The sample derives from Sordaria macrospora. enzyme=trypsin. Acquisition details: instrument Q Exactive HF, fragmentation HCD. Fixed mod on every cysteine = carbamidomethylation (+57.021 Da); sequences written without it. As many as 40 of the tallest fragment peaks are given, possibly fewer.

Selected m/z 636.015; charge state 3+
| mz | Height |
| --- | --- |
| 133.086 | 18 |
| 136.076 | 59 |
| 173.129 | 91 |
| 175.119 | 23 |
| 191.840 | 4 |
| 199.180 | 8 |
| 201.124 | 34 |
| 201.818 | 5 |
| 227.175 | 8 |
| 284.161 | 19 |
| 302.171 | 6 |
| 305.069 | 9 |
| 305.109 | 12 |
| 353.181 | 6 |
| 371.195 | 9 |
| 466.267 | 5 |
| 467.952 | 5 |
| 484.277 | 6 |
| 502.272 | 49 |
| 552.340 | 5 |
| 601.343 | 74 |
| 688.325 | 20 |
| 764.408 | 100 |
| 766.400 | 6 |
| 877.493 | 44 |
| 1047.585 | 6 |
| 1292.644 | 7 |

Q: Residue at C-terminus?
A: The residue is arginine (R).

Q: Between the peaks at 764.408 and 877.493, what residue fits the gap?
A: The separation is 113.085, consistent with leucine or isoleucine (L/I) at residue mass 113.084.

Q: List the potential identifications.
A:
1) SITSILEDGLLYVNNVR: 99%

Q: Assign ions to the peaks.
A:
  764.408 y6
  173.129 a2
  601.343 y5
  136.076 immonium Y
  502.272 y4
  877.493 y7
  201.124 b2
  175.119 y1
  284.161 b3-H2O
  371.195 b4-H2O
  199.180 int. IL-CO
  227.175 int. IL
  302.171 b3
  484.277 b5-H2O
  1047.585 y9